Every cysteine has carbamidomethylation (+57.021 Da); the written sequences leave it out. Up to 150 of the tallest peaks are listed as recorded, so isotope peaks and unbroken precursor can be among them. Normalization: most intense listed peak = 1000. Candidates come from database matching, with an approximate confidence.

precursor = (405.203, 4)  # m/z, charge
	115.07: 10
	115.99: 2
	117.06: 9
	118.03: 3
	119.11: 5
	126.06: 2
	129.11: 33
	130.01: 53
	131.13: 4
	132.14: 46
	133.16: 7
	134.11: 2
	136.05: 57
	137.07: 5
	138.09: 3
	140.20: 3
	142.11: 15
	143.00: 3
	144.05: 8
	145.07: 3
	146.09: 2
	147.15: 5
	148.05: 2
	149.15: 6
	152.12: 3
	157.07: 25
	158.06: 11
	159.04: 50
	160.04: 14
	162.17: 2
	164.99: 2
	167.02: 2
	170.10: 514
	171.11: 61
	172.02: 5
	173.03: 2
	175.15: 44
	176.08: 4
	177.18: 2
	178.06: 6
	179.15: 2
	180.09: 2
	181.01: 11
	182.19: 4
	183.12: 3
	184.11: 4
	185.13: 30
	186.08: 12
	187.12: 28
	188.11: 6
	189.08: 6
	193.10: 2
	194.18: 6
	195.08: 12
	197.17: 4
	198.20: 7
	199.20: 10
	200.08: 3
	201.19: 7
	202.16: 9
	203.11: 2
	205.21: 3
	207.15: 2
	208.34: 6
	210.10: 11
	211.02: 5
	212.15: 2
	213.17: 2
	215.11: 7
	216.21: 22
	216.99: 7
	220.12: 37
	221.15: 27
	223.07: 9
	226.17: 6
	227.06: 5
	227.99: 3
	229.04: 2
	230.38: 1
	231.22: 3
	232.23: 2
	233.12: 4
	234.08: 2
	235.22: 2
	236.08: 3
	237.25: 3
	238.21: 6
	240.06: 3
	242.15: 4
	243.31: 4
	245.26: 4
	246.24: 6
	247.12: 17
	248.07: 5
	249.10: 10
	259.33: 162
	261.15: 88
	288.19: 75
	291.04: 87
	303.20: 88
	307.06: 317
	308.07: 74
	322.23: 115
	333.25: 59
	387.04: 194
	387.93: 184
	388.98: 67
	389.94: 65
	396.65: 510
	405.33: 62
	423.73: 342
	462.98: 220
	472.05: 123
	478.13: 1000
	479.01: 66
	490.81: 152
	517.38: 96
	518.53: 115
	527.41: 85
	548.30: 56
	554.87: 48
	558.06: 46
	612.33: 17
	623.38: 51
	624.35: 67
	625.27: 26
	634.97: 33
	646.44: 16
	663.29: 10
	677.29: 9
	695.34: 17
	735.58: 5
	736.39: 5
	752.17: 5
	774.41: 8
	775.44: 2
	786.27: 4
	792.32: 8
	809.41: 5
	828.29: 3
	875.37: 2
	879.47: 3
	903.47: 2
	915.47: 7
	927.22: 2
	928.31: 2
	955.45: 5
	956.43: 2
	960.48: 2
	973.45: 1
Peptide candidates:
  WYSKEDYETLKR (prob. 0.99)
Modifications: none | Elemental formula: C74H108N18O23 | Theoretical neutral mass: 1616.7835 Da | From protein: Actin-related protein 7 (ARP7, Q12406) | Protein's organism: Saccharomyces cerevisiae | Observed mass: 1616.783 Da | Order not fixed by the main ion series: S3-K4, D6-E8, T9-L10
Fragment annotation: 136.05 [Y immonium], 157.07 [y1-H2O], 175.15 [y1], 259.33 [y4++], 303.20 [y2], 322.23 [a2], 423.73 [y10+++], 462.98 [y7++], 472.05 [y11-H2O+++], 478.13 [y11+++], 517.38 [y4], 518.53 [y8-H2O++], 527.41 [y8++], 548.30 [b4-NH3], 634.97 [y10++]

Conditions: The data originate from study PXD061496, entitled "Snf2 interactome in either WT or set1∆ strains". The sample under study is from Saccharomyces cerevisiae. The study asks whether the histone H3K4 methyltransferase complex SET1C/COMPASS interacts with and methylates the SWI/SNF remodeler subunit Snf2 in vivo. GFP-tagged Snf2 was affinity-purified with GFP nanobodies from wild-type and set1 deletion yeast strains (three biological replicates each, plus untagged controls), and co-purifying proteins and modifications were identified by LC-MS/MS. Experimental condition: material: Snf2-GFP affinity purification; extract: GFP nanobody pull-down, in-gel trypsin digest. Digest: trypsin. Source instrument: Orbitrap Fusion. MS2 resolution: low (0.5 m/z tolerance).